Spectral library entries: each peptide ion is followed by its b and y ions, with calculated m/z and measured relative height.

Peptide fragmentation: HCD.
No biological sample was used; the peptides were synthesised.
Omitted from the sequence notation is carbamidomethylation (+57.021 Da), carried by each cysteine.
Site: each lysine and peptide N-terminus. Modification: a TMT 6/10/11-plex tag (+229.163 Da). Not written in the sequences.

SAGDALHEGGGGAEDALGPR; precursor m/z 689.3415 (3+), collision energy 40
175.119|110 [y1],
257.161|10 [y5²⁺],
272.172|40 [y2],
317.202|70 [b1],
329.193|70 [y3],
388.239|50 [b2],
441.238|110 [b7²⁺],
442.277|40 [y4],
445.261|40 [b3],
505.759|50 [b8²⁺],
513.314|470 [y5],
534.270|30 [b9²⁺],
560.288|949 [b4],
562.780|20 [b10²⁺],
591.291|20 [b11²⁺],
619.802|40 [b12²⁺],
628.341|100 [y6],
631.325|999 [b5],
655.320|10 [b13²⁺],
661.808|40 [y14²⁺],
719.842|10 [b14²⁺],
744.409|869 [b6],
757.384|30 [y7],
777.355|50 [b15²⁺],
828.421|30 [y8],
881.468|20 [b7],
885.442|50 [y9],
942.464|80 [y10],
999.485|130 [y11],
1010.510|10 [b8],
1056.507|569 [y12],
1185.549|350 [y13],
1322.608|40 [y14]

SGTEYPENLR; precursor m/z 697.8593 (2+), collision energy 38
175.119|999 [y1],
288.203|100 [y2],
317.202|240 [b1],
374.224|110 [b2],
402.246|440 [y3],
475.271|160 [b3],
531.289|20 [y4],
604.314|849 [b4],
628.341|270 [y5],
767.377|709 [b5],
791.405|280 [y6],
864.430|20 [b6],
920.447|50 [y7],
993.473|160 [b7],
1021.495|40 [y8],
1078.516|100 [y9],
1107.516|150 [b8],
1220.600|90 [b9]

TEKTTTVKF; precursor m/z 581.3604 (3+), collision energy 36
166.086|110 [y1],
331.218|280 [b1],
409.263|270 [b3²⁺],
459.787|440 [b4²⁺],
460.260|529 [b2],
510.311|430 [b5²⁺],
523.344|999 [y2],
560.834|869 [b6²⁺],
610.369|639 [b7²⁺],
622.413|549 [y3],
641.910|539 [y7²⁺],
706.432|679 [y8²⁺],
723.460|519 [y4],
824.508|619 [y5],
918.566|140 [b4],
925.556|569 [y6],
1019.614|170 [b5],
1120.661|250 [b6],
1219.730|190 [b7]

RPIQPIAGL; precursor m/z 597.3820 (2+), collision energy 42
132.102|110 [y1],
189.123|150 [y2],
260.160|30 [y3],
362.737|539 [b4²⁺],
386.271|120 [b1],
411.263|999 [b5²⁺],
467.805|290 [b6²⁺],
470.297|30 [y5],
483.324|20 [b2],
503.324|100 [b7²⁺],
531.835|40 [b8²⁺],
596.408|70 [b3],
724.467|180 [b4],
821.519|20 [b5],
934.604|20 [b6],
1005.641|10 [b7]

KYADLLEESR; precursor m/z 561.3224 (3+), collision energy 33
175.119|130 [y1],
262.151|839 [y2],
294.218|120 [b1²⁺],
375.749|90 [b2²⁺],
391.194|130 [y3],
411.268|120 [b3²⁺],
468.781|999 [b4²⁺],
520.236|50 [y4],
525.323|300 [b5²⁺],
581.865|350 [b6²⁺],
587.428|10 [b1],
633.320|70 [y5],
646.387|609 [b7²⁺],
710.908|859 [b8²⁺],
746.404|290 [y6],
754.424|130 [b9²⁺],
861.431|50 [y7],
932.468|30 [y8],
936.555|10 [b4],
1049.640|10 [b5],
1095.532|40 [y9],
1162.724|10 [b6]

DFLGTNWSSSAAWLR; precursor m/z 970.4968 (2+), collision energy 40
175.119|470 [y1],
288.203|80 [y2],
345.197|999 [b1],
474.282|60 [y3],
492.266|519 [b2],
532.270|50 [y9²⁺],
545.319|70 [y4],
605.350|250 [b3],
616.357|60 [y5],
662.371|210 [b4],
703.389|60 [y6],
763.419|140 [b5],
790.421|80 [y7],
877.453|480 [y8],
1063.532|130 [y9],
1150.573|40 [b8],
1177.575|70 [y10],
1237.605|20 [b9],
1278.623|40 [y11],
1324.637|30 [b10],
1335.644|150 [y12],
1395.674|30 [b11],
1448.728|60 [y13],
1466.711|20 [b12],
1595.797|90 [y14]

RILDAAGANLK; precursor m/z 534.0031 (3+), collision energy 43
193.639|160 [b1²⁺],
250.181|50 [b2²⁺],
306.723|60 [b3²⁺],
364.237|999 [b4²⁺],
376.276|490 [y1],
386.271|80 [b1],
399.755|130 [b5²⁺],
435.274|90 [b6²⁺],
463.785|180 [b7²⁺],
489.360|130 [y2],
499.303|40 [b8²⁺],
556.325|60 [b9²⁺],
603.403|80 [y3],
612.439|20 [b3],
674.440|20 [y4],
727.466|100 [b4],
731.461|40 [y5],
798.503|30 [b5],
802.498|10 [y6],
869.541|10 [b6],
873.536|20 [y7],
926.562|30 [b7]

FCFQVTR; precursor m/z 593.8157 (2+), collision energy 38
175.119|999 [y1],
276.167|140 [y2],
375.235|80 [y3],
377.239|260 [b1],
503.294|80 [y4],
537.269|689 [b2],
650.362|120 [y5],
684.338|430 [b3],
810.393|250 [y6],
812.396|679 [b4],
911.465|190 [b5],
1012.512|120 [b6]

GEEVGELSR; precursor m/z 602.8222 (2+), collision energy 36
175.119|430 [y1],
262.151|50 [y2],
287.192|60 [b1],
375.235|340 [y3],
416.234|150 [b2],
545.277|380 [b3],
561.299|110 [y5],
644.345|290 [b4],
660.367|260 [y6],
701.367|310 [b5],
789.410|170 [y7],
830.409|999 [b6],
918.453|50 [y8],
943.493|290 [b7],
1030.525|240 [b8]

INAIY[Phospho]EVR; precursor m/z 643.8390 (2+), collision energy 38
175.119|819 [y1],
274.187|999 [y2],
343.254|370 [b1],
403.230|40 [y3],
457.297|250 [b2],
528.334|390 [b3],
641.418|509 [b4],
646.260|80 [y4],
759.344|70 [y5],
830.381|130 [y6],
884.448|160 [b5],
944.424|280 [y7],
1013.491|350 [b6],
1112.559|130 [b7]